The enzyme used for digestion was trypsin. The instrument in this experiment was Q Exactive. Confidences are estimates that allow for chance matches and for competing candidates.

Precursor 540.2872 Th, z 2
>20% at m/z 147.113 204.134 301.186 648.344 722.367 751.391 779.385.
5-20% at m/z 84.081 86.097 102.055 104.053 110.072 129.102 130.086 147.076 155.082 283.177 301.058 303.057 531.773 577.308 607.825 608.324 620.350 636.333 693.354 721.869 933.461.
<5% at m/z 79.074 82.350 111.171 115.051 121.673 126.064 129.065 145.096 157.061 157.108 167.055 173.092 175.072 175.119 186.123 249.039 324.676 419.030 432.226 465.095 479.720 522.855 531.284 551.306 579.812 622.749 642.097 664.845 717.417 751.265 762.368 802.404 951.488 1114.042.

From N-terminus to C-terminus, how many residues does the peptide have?
It contains 10 residues.

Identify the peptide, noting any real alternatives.
RTYVGAMPGK (confidence 0.99)

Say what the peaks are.
301.186 -> y_3, 779.385 -> b_7, 751.391 -> a_7, 204.134 -> y_2, 648.344 -> b_6, 147.113 -> y_1, 104.053 -> imm M, 84.081 -> imm K-NH3, 129.102 -> y_1-H2O, 130.086 -> y_1-NH3, 620.350 -> a_6, 283.177 -> y_3-H2O, 155.082 -> internal PG, 933.461 -> b_9, 531.773 -> precursor-NH3^2, 577.308 -> b_5, 186.123 -> y_2-H2O, 531.284 -> precursor-H2O^2, 432.226 -> y_4, 129.065 -> internal GA, 324.676 -> b_6^2

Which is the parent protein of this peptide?
Lon protease homolog, mitochondrial (LONP1, P36776, Homo sapiens), residues 563 to 572 (not unique: other genes encoding it, 1).

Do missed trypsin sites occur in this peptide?
1; cleavage was missed after R1.

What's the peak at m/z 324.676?
The peak at m/z 324.676 is b_6^2: the first 6 residues (RTYVGA), charge 2+.